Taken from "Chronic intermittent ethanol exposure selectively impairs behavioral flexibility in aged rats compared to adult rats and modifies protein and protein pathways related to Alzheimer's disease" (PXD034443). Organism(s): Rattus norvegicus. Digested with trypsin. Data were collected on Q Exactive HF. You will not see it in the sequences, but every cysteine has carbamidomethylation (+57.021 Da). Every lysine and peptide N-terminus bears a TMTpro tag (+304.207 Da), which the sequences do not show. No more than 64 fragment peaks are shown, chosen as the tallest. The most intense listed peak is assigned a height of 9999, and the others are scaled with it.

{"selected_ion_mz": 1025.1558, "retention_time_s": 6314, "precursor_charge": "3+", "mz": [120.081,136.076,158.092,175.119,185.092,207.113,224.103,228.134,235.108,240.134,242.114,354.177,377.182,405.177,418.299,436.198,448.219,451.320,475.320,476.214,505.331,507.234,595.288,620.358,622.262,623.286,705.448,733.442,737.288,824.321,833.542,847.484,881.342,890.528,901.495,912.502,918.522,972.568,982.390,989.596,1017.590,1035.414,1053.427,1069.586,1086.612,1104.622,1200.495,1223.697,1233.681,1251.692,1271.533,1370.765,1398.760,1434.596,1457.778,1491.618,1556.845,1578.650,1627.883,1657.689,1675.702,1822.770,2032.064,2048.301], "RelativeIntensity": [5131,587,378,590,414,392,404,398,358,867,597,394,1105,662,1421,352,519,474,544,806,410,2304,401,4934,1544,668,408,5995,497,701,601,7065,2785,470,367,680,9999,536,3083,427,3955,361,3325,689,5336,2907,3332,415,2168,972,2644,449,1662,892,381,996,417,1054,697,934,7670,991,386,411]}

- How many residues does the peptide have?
  Length: 26 residues.

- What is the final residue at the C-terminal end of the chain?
  R, arginine.

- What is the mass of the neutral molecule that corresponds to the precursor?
  3072.446 Da, from (m/z − 1.00728) × 3.

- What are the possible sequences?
  ISDINAVSFFPSGYAFATGSDDATCR
Conf.: almost certain, 99%

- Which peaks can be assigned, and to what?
  918.522: b6, 1675.702: y16, 847.484: b5, 733.442: b4, 1086.612: b8-H2O, 120.081: imm. F, 620.358: b3, 1017.590: b7, 1200.495: y11, 1053.427: y10, 982.390: y9, 1104.622: b8, 881.342: y8, 1271.533: y12, 507.234: y4, 1233.681: b9-H2O, 1398.760: b10, 622.262: y5, 418.299: b1, 377.182: FATG internal, 1578.650: y15, 1491.618: y14, 1822.770: y17, 1251.692: b9, 1657.689: y16-H2O, 1434.596: y13, 476.214: PSGYA internal, 824.321: y7, 623.286: PSGYAF internal, 405.177: PSGY internal, 242.114: PSG internal, 175.119: y1, 136.076: imm. Y, 737.288: y6, 890.528: a6, 1370.765: a10, 989.596: a7, 1223.697: a9, 185.092: PS internal, 505.331: b2, 705.448: a4, 224.103: PSG-H2O internal, 228.134: IN internal, 207.113: SF-CO internal, 158.092: y1-NH3, 901.495: b6-NH3, 1035.414: y10-H2O, 235.108: SF internal, 436.198: y3